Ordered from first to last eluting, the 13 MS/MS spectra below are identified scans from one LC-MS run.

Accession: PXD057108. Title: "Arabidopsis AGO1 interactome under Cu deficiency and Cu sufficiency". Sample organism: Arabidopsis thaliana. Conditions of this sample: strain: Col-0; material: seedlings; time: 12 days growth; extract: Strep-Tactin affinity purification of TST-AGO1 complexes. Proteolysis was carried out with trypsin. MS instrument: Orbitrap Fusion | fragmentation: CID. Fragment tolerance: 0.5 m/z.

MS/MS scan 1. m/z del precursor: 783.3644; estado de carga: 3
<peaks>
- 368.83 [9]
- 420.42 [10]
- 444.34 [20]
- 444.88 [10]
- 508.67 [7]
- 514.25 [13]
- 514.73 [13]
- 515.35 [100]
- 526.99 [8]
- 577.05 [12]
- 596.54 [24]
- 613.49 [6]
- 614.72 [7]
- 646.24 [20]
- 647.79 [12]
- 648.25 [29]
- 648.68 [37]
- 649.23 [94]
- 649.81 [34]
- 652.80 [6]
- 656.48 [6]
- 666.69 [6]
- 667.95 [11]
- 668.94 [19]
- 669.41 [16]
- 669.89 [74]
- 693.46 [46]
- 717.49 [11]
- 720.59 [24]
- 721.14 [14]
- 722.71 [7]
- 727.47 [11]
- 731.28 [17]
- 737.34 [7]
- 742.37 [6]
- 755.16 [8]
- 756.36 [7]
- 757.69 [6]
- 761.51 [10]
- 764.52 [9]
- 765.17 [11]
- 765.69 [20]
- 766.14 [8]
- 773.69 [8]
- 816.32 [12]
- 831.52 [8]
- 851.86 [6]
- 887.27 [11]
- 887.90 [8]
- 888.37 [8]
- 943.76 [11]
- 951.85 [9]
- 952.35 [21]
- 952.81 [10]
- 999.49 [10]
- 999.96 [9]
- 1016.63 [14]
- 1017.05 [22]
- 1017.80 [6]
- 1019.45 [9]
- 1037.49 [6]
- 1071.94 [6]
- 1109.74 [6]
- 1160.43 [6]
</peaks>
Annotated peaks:
| m/z | ion |
|---|---|
| 444.34 | y7^2+ |
| 851.86 | y16^2+ |
| 952.35 | y18^2+ |
| 646.24 | b6 |
| 717.49 | b7 |
| 1160.43 | b12 |
| 731.28 | b15^2+ |
| 649.23 | b19^3+ |
| 999.49 | y8-NH3 |
| 1016.63 | y8 or y19^2+ |
Ranking:
#1 STKEAEASPSGDTAEPEEKQEK | strong, 90%

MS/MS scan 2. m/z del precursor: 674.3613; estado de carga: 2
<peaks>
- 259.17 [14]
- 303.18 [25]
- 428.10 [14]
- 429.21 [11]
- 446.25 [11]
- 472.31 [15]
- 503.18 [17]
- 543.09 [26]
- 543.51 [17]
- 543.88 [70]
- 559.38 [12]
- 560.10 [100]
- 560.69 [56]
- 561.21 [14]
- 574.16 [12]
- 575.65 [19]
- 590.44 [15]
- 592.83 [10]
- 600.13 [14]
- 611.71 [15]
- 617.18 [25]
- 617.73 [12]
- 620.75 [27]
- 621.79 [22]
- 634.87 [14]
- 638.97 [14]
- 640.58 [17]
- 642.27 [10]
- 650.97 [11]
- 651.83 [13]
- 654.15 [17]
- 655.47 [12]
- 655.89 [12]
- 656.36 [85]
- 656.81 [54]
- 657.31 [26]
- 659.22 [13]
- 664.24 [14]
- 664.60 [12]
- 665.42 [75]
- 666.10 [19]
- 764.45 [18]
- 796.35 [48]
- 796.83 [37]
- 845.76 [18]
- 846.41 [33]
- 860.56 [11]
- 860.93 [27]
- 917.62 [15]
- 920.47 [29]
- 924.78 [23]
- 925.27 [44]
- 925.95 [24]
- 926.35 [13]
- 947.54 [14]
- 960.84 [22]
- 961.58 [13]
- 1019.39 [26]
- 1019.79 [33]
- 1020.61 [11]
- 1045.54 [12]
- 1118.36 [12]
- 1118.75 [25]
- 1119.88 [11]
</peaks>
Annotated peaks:
| m/z | ion |
|---|---|
| 303.18 | y3 |
| 764.45 | y8 |
| 920.47 | y10 |
| 1019.79 | y11 |
| 1118.75 | y12 |
| 560.10 | y12^2+ |
| 1045.54 | b11 |
| 665.42 | prec-H2O^2+ |
| 1020.61 | y11 isotope |
| 1119.88 | y12 isotope |
Ranking:
#1 TKVVGVDSSGDGVK | strong, 90%

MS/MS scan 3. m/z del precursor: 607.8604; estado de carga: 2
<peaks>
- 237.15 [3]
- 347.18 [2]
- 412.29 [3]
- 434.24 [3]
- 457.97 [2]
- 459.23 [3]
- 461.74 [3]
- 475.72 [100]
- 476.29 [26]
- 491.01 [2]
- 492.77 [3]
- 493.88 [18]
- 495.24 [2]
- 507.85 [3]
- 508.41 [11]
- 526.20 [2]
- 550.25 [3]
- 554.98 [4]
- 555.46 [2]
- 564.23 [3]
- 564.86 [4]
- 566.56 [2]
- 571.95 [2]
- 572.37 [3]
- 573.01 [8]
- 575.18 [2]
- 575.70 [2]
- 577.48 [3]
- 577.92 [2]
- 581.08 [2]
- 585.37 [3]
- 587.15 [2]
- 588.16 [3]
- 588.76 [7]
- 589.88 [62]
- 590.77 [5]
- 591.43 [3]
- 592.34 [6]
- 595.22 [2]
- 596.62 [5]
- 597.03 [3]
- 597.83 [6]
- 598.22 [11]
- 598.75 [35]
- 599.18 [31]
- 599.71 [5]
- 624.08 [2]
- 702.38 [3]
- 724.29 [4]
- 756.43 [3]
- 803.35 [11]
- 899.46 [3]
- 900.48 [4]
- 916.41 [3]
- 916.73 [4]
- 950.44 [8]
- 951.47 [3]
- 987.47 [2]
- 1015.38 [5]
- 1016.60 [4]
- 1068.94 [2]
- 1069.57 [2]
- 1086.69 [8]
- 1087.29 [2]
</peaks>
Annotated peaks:
| m/z | ion |
|---|---|
| 347.18 | y3 |
| 475.72 | y4 |
| 803.35 | y7 |
| 916.73 | y8 |
| 508.41 | y9^2+ |
| 1086.69 | y10 |
| 412.29 | b4 |
| 598.75 | prec-H2O^2+ |
Ranking:
#1 KAVLTNIQAEK | very strong, 99%

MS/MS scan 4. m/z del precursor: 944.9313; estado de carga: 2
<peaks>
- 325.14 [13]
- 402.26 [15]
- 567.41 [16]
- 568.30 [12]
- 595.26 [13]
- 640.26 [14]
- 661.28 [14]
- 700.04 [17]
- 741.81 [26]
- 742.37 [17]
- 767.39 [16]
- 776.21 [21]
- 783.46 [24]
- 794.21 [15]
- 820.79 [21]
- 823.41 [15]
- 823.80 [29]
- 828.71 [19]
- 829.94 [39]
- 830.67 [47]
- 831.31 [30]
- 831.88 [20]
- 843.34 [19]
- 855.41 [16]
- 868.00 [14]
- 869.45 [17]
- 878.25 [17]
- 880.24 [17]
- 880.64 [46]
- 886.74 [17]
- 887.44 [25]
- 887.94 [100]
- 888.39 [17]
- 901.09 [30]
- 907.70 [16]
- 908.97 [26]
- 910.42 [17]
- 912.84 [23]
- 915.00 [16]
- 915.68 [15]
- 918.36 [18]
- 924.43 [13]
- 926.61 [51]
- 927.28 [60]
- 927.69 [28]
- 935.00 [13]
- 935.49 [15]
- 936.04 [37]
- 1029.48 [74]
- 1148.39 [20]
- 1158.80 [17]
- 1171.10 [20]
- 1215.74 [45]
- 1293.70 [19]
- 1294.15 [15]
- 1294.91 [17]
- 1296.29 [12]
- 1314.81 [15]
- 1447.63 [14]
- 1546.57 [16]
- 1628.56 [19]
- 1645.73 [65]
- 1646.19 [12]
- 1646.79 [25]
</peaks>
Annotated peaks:
| m/z | ion |
|---|---|
| 855.41 | y8 |
| 1029.48 | y10 |
| 1158.80 | y11 |
| 1215.74 | y12 |
| 829.94 | y16^2+ |
| 1148.39 | b11 |
| 1447.63 | b14 |
| 1546.57 | b15 |
| 1645.73 | b16 |
| 325.14 | y3-H2O |
| 924.43 | y9-H2O |
| 843.34 | b8-NH3 |
| 1628.56 | b16-NH3 |
| 936.04 | prec-H2O^2+ |
Ranking:
#1 TENNTNGESSNPSDVVPK | very strong, 99%

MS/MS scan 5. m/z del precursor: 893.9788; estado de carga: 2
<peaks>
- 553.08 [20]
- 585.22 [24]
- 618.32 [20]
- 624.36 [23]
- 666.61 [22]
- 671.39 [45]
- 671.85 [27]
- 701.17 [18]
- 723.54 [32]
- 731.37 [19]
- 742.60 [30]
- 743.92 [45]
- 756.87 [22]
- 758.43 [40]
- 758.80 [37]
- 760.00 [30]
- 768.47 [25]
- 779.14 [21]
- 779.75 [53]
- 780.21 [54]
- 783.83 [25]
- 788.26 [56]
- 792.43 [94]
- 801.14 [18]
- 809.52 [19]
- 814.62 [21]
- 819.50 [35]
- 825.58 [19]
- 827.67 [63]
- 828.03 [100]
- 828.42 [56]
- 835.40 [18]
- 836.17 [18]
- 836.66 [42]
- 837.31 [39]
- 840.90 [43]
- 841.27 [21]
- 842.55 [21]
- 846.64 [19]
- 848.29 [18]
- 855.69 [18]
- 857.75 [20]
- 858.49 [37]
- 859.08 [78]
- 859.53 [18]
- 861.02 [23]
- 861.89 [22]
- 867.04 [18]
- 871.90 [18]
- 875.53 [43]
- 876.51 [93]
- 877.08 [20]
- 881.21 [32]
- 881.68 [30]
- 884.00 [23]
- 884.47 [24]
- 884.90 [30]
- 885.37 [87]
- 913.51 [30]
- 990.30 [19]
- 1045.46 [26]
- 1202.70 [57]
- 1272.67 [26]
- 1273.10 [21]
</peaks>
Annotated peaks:
| m/z | ion |
|---|---|
| 585.22 | y7 |
| 827.67 | y9 |
| 1045.46 | y11 |
| 1272.67 | y14 |
| 701.17 | y15^2+ |
| 758.43 | y16^2+ |
| 858.49 | y18^2+ |
| 671.39 | b7 |
| 742.60 | b8 |
| 1202.70 | b12 |
| 885.37 | prec-H2O^2+ |
Ranking:
#1 ASIDKGVAFANKPAAAAAN | very strong, 99%

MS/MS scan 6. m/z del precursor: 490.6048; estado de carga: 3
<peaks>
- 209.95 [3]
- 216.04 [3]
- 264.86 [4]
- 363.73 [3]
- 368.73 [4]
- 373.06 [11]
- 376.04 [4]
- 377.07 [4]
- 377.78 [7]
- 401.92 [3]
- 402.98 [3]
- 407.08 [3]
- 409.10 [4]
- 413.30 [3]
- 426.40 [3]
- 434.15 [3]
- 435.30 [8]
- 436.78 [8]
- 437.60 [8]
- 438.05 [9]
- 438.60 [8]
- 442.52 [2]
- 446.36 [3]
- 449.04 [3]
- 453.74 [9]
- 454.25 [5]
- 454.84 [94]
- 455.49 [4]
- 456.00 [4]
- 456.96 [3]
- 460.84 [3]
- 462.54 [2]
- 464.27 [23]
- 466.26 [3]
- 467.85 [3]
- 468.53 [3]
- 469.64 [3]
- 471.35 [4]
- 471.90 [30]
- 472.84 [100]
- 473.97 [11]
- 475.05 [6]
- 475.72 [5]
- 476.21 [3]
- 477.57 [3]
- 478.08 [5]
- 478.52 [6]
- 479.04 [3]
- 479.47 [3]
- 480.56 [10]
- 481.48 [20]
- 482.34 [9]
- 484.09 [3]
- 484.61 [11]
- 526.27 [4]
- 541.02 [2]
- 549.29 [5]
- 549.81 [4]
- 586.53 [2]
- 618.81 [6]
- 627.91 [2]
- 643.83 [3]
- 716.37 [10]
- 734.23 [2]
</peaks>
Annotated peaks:
| m/z | ion |
|---|---|
| 373.06 | y3 |
| 716.37 | y6 |
| 216.04 | b2 |
Ranking:
#1 SKPINLTDDITPR | strong, 90%

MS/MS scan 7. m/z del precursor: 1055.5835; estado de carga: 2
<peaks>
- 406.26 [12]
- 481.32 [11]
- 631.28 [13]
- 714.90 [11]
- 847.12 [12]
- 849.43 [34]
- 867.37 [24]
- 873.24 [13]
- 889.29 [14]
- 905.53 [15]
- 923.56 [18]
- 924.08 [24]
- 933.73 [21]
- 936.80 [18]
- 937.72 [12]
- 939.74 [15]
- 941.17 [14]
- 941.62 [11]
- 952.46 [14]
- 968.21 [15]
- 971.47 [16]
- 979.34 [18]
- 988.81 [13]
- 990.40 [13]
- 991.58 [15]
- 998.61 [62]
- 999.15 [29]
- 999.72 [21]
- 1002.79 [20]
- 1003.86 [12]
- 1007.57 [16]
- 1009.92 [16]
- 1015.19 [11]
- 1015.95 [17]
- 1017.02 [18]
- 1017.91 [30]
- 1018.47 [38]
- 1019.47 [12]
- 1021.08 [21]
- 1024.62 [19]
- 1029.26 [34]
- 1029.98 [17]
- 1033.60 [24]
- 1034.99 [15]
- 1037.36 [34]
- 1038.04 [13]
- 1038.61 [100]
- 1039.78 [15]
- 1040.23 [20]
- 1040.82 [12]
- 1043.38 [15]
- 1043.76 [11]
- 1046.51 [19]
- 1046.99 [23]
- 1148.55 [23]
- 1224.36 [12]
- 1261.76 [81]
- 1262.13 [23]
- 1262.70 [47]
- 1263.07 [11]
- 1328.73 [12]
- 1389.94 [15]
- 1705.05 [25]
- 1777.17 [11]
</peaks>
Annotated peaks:
| m/z | ion |
|---|---|
| 406.26 | y4 |
| 1261.76 | y11 |
| 1389.94 | y12 |
| 867.37 | y15^2+ |
| 849.43 | b7 |
| 1705.05 | b14 |
| 1046.99 | prec-H2O^2+ |
Ranking:
#1 TYLKTNKPQFQEIIASTK | strong, 90%

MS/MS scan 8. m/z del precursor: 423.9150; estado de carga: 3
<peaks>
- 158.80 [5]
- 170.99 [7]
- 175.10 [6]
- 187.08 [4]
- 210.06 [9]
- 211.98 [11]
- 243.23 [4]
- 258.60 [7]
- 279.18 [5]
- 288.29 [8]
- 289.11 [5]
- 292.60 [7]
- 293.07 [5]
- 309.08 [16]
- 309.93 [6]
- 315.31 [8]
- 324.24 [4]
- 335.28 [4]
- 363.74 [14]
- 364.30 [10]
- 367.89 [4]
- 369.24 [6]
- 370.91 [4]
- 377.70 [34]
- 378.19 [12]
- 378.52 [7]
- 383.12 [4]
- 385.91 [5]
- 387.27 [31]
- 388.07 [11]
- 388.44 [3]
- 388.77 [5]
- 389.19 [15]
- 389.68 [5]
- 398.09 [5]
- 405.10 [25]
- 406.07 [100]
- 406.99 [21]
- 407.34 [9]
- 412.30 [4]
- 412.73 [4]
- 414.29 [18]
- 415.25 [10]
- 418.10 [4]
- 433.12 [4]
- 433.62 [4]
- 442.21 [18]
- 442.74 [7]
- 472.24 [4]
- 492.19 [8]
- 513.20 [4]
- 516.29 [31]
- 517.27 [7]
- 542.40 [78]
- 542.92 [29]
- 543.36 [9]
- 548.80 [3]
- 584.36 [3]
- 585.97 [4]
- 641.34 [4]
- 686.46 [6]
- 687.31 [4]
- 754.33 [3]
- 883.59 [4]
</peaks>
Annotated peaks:
| m/z | ion |
|---|---|
| 175.10 | y1 |
| 288.29 | y2 |
| 387.27 | y3 |
| 516.29 | y4 |
| 315.31 | y5^2+ |
| 686.46 | y6 |
| 542.40 | y10^2+ |
| 187.08 | b2 |
| 513.20 | b5 |
| 584.36 | b6 |
| 641.34 | b7 |
| 754.33 | b8 |
| 377.70 | b8^2+ |
| 883.59 | b9 |
| 442.21 | b9^2+ |
| 492.19 | b10^2+ |
| 383.12 | b4-NH3 |
| 388.07 | y3 isotope |
| 517.27 | y4 isotope |
Ranking:
#1 DAGRIAGLEVLR | very strong, 99%

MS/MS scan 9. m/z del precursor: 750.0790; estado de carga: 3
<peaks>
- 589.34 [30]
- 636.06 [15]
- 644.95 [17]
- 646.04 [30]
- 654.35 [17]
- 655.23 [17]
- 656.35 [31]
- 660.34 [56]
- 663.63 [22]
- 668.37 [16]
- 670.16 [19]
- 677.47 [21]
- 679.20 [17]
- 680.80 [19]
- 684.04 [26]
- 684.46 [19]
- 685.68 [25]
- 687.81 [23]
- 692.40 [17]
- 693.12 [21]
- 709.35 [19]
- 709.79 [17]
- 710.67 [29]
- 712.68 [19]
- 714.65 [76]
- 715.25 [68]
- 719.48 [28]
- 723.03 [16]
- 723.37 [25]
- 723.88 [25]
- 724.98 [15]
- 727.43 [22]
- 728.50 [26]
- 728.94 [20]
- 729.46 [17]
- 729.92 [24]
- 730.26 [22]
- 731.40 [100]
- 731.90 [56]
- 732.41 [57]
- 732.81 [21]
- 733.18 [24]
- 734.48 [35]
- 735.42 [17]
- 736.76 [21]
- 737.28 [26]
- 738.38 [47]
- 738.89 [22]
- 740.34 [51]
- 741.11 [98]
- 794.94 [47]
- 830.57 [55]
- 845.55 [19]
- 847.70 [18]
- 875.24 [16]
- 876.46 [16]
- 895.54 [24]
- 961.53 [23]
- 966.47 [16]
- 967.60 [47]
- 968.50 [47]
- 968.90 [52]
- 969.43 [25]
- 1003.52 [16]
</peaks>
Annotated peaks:
| m/z | ion |
|---|---|
| 589.34 | y5 |
| 660.34 | y6 |
| 731.40 | y7 |
| 961.53 | y18^2+ |
| 656.35 | b6 |
| 794.94 | b15^2+ |
| 895.54 | b9-NH3 |
| 830.57 | y8 or b16^2+ |
Ranking:
#1 VVKEVTGAKYDDLVAAIETAR | strong, 90%

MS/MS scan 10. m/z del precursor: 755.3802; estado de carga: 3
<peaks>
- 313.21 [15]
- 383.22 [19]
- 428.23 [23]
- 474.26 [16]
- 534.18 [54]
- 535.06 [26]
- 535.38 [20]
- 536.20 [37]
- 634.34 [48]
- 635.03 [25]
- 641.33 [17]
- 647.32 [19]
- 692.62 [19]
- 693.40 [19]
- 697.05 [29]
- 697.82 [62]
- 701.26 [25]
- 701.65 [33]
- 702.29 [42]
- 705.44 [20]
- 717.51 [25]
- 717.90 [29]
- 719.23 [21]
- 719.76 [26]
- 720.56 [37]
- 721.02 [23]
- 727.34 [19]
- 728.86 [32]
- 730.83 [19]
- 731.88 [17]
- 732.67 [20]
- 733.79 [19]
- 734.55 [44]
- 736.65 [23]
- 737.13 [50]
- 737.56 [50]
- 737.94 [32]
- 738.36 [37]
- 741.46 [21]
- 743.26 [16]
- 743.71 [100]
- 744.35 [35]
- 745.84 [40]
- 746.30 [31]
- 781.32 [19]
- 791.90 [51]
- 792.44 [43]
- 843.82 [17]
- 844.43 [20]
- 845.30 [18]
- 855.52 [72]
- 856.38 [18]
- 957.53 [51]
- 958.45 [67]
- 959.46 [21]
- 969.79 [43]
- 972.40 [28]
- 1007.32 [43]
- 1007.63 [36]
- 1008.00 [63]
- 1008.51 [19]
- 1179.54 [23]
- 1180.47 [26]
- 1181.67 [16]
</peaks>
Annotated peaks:
| m/z | ion |
|---|---|
| 855.52 | y9 |
| 428.23 | y9^2+ |
| 634.34 | y13^2+ |
| 791.90 | y16^2+ |
| 972.40 | y19^2+ |
| 1008.00 | y20^2+ |
| 705.44 | b13^2+ |
| 741.46 | y8-NH3 |
| 856.38 | y9 isotope |
Ranking:
#1 SYADNMSDIGKINPDAALAIGK | strong, 90%

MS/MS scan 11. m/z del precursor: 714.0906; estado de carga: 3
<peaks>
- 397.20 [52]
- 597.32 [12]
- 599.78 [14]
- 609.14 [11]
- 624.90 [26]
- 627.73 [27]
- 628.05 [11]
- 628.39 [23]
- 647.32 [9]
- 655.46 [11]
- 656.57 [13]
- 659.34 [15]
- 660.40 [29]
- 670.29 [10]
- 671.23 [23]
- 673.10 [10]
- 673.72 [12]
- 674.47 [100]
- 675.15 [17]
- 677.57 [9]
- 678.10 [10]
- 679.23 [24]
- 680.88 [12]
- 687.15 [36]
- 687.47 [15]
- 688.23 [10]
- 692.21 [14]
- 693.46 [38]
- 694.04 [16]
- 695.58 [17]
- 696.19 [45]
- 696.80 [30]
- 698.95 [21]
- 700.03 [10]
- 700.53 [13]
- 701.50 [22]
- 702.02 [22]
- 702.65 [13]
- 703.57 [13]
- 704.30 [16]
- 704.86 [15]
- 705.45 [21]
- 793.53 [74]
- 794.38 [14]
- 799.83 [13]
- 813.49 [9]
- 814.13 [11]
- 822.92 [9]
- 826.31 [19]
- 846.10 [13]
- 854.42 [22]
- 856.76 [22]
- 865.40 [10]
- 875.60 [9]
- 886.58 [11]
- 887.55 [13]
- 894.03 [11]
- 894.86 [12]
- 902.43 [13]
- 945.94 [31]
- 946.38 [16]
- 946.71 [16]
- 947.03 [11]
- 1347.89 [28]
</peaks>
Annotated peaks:
| m/z | ion |
|---|---|
| 597.32 | y5 |
| 696.19 | y6 |
| 793.53 | y7 |
| 397.20 | y7^2+ |
| 628.05 | y12^2+ |
| 886.58 | b8 |
| 624.90 | b12^2+ |
| 1347.89 | b13 |
| 674.47 | b13^2+ |
| 902.43 | b18^2+ |
| 794.38 | y7 isotope |
Ranking:
#1 LYGVVLKLPPPAVPVTASYR | strong, 90%

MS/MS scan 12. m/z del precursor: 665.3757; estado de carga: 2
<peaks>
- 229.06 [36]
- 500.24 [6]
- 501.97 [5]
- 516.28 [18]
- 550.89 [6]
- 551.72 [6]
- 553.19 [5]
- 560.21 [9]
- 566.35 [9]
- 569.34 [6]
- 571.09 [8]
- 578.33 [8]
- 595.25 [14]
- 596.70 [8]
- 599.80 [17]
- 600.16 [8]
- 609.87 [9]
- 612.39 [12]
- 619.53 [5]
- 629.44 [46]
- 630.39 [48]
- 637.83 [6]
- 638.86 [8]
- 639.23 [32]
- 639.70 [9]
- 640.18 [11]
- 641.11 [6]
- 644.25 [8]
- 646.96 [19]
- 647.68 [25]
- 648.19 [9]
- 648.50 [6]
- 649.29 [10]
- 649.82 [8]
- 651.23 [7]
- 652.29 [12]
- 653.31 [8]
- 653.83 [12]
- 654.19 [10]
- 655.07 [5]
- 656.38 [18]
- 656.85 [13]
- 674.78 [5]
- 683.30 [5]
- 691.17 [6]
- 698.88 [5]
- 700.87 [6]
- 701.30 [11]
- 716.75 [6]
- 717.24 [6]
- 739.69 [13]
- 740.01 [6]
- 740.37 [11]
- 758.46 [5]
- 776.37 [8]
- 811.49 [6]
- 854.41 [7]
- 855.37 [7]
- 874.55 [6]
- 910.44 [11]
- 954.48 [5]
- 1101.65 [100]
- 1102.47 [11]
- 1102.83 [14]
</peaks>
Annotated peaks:
| m/z | ion |
|---|---|
| 229.06 | y2 |
| 874.55 | y7 |
| 569.34 | b5 |
| 954.48 | b8 |
| 1101.65 | b9 |
| 656.38 | prec-H2O^2+ |
Ranking:
#1 NLDLLQKEFPL | strong, 95%

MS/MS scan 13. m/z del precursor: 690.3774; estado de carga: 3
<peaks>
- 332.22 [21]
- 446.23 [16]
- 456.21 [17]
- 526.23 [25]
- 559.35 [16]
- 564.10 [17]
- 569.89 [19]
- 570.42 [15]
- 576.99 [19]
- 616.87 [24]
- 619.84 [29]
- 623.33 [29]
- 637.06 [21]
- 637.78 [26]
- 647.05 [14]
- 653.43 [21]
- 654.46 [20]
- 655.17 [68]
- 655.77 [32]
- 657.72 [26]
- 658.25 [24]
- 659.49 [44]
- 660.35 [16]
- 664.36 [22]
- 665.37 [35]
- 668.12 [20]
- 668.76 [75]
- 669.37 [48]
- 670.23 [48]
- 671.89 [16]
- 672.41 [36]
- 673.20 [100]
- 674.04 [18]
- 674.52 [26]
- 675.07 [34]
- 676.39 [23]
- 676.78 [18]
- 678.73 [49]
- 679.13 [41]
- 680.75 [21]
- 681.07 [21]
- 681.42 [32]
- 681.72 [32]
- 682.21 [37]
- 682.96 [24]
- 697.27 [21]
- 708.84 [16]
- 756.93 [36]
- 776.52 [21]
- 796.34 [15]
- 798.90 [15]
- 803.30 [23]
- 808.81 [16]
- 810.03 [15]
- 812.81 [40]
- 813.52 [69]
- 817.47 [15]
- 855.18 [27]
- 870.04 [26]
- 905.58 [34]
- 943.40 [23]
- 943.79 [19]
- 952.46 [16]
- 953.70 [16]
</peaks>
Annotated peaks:
| m/z | ion |
|---|---|
| 332.22 | y3 |
| 559.35 | y10^2+ |
| 697.27 | b7 |
| 796.34 | b8 |
| 952.46 | b10 |
| 526.23 | b11^2+ |
| 569.89 | b12^2+ |
| 812.81 | b16^2+ |
Ranking:
#1 ALGDQLVVGVVSDEEIIANK | strong, 90%